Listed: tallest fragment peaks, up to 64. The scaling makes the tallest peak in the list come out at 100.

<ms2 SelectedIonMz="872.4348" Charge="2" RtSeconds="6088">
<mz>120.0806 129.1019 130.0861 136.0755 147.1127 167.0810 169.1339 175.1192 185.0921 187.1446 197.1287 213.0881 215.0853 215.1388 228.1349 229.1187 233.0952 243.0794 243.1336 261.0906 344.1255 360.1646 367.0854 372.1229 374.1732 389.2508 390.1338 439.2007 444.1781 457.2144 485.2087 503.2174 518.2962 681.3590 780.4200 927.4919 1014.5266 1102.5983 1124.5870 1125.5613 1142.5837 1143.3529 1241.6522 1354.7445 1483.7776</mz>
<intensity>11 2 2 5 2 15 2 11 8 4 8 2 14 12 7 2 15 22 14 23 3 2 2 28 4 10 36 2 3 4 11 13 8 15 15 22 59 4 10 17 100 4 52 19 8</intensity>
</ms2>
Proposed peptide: EMELVQSFVYETLR
Certainty: firm
Backbone bonds with an ion: 11 of 13; Protein: Fatty acid hydroperoxide lyase, chloroplastic (HPL, K4CF70); Residues: 337-350
Identified fragments: 120.0806 (immonium F), 136.0755 (immonium Y), 175.1192 (y(1)), 187.1446 (int TL-CO), 197.1287 (int TL-H2O), 215.1388 (int TL), 228.1349 (int VQ), 233.0952 (a(2)), 243.0794 (b(2)-H2O), 243.1336 (int EL), 261.0906 (b(2)), 372.1229 (b(3)-H2O), 374.1732 (int MEL), 389.2508 (y(3)), 390.1338 (b(3)), 485.2087 (b(4)-H2O), 503.2174 (b(4)), 518.2962 (y(4)), 681.3590 (y(5)), 780.4200 (y(6)), 927.4919 (y(7)), 1014.5266 (y(8)), 1125.5613 (y(9)-NH3), 1142.5837 (y(9)), 1241.6522 (y(10)), 1354.7445 (y(11)), 1483.7776 (y(12))

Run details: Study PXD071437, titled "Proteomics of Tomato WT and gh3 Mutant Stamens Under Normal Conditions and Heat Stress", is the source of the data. organism=Solanum lycopersicum. Stamens ground, lysed in SDT buffer, FASP tryptic digestion, nano-UPLC coupled to Q Exactive Plus orbitrap mass spectrometer. Experimental condition: strain: Micro-Tom; material: stamens from 10 mm floral buds. Proteins were cut into peptides with trypsin.